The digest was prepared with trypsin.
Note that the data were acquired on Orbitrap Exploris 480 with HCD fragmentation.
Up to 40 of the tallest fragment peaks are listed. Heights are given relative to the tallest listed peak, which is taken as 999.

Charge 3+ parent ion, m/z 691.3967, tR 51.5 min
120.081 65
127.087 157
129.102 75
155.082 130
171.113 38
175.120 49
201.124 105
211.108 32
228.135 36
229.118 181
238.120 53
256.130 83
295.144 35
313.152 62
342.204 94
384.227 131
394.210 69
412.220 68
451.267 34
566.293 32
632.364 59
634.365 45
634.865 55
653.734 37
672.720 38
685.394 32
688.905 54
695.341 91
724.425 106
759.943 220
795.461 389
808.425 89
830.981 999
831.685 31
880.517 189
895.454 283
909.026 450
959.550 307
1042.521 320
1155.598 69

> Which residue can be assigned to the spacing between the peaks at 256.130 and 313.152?
A gap of 57.022 fits glycine (G), residue mass 57.021.

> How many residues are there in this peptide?
A total of 21 residues.

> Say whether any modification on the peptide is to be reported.
Modifications to report: none.

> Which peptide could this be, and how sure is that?
GPTGVAAAAIYIASVLQGTRR - confident, 99%

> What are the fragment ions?
a2 (127.09), b2 (155.08), int. VA (171.11), y1 (175.12), a3 (228.14), b3-H2O (238.12), b3 (256.13), b4-H2O (295.14), b4 (313.15), a5 (384.23), b5-H2O (394.21), b5 (412.22), y11++ (632.36), precursor-H2O+++ (685.39), y12++ (688.91), y13++ (724.43), y14++ (759.94), y15++ (795.46), y16++ (830.98), y17++ (880.52), y18++ (909.03), y19++ (959.55)
Likely interfering peptide: DLLFSIEDYLR, charge 2, m/z 692.37; its peaks: b2 (229.12), b3 (342.20), y3 (451.27), y4 (566.29), y5 (695.34), y6 (808.43), y7 (895.45), y8 (1042.52)